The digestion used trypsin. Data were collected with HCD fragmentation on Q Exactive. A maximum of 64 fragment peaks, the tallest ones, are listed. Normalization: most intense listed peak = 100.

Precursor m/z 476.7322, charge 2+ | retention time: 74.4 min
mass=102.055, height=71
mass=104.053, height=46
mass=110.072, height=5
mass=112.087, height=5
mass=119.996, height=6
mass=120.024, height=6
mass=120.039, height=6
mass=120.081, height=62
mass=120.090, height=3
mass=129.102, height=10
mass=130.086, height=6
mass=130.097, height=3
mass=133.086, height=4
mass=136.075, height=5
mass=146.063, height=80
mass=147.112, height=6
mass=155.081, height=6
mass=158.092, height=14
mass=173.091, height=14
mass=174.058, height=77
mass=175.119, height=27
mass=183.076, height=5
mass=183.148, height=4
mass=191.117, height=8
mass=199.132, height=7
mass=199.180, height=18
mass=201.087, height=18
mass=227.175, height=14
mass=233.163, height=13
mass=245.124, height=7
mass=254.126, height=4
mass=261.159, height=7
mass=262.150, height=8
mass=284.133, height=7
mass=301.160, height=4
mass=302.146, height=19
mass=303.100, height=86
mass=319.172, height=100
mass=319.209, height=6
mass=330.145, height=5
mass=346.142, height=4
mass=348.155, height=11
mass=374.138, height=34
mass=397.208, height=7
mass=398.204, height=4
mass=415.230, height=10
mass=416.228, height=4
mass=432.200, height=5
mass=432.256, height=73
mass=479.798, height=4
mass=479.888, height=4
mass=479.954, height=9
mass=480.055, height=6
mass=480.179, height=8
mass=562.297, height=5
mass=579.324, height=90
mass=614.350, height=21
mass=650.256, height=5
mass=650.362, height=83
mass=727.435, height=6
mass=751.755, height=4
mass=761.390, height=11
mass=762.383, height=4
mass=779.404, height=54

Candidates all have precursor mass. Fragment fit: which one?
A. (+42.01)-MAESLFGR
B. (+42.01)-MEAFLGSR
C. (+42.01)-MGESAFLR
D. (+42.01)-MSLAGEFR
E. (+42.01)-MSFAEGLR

The answer is B, (+42.01)-MEAFLGSR.

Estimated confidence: high
Peaks accounted for: y_1+ 175.119, y_2+ 262.150, y_3+ 319.172, y_4+ 432.256, y_5+ 579.324, y_6+ 650.362, y_7+ 779.404, b_1+ 174.058, b_2+ 303.100, b_3+ 374.138, y_1-NH3+ 158.092, y_2-NH3+ 245.124, y_3-H2O+ 301.160, y_3-NH3+ 302.146, y_4-NH3+ 415.230, y_5-NH3+ 562.297, y_7-H2O+ 761.390, y_7-NH3+ 762.383, a_1+ 146.063, a_3+ 346.142, int EA-CO 173.091, int EA-H2O 183.076, int EA 201.087, int FL-CO 233.163, int FL 261.159, int EAF-H2O 330.145, int EAF 348.155, imm E 102.055, imm M 104.053, imm R-NH3 112.087, imm F 120.081